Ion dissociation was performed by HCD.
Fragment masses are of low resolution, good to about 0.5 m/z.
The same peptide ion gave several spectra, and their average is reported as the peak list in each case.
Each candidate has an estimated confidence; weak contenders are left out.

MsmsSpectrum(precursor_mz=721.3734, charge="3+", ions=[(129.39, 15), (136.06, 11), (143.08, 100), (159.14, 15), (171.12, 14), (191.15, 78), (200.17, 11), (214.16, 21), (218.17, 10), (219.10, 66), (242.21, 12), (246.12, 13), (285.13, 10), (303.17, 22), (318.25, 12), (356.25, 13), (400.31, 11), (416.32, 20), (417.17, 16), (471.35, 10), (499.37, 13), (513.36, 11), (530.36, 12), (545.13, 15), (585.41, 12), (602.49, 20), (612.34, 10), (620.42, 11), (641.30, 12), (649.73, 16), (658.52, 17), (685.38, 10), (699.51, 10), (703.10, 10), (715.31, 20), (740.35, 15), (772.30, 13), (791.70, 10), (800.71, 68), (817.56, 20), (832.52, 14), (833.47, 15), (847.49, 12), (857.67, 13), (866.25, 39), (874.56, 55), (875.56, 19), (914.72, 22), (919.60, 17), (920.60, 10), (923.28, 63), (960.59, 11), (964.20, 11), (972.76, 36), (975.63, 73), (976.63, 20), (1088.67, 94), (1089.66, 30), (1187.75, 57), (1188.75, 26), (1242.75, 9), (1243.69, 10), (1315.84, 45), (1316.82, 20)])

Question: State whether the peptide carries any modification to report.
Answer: No modifications to list.

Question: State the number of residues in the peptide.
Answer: Number of residues: 20.

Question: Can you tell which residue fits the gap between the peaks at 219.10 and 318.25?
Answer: The gap amounts to 99.15; the matching residue is valine (V) at residue mass 99.07.

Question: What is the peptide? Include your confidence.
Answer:
1. SMVNMGNIQVLTGSQGEIRK	99%

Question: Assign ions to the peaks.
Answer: 303.17: y2 | 416.32: y3 | 602.49: y5 | 817.56: y7 | 874.56: y8 | 975.63: y9 | 1088.67: y10 | 545.13: y10²⁺ | 1187.75: y11 | 1315.84: y12 | 658.52: y12²⁺ | 800.71: y15²⁺ | 866.25: y16²⁺ | 923.28: y17²⁺ | 972.76: y18²⁺ | 219.10: b2 | 318.25: b3 | 620.42: b6 | 847.49: b8 | 791.70: y15-H2O²⁺ | 191.15: a2 | 772.30: y14²⁺ or b15-H2O²⁺ | 875.56: y8 13C | 976.63: y9 13C | 1089.66: y10 13C | 1188.75: y11 13C | 1316.82: y12 13C